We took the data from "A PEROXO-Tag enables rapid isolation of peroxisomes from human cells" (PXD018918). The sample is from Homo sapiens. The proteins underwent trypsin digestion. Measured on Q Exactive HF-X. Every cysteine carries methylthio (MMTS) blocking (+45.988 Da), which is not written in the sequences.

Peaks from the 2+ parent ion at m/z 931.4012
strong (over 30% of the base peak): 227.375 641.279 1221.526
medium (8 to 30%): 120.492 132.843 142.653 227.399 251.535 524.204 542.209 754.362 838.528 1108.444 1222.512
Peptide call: (pyro)-QEETAVLEEDSADWEK
Probability correct: 0.60
Not ruled out: none in contention
Observed mass: 1860.788 Da
Interpreted peaks: b5-H2O+ at 524.204, b5+ at 542.209, b6+ at 641.279, b7+ at 754.362, y9+ at 1108.444, y10+ at 1221.526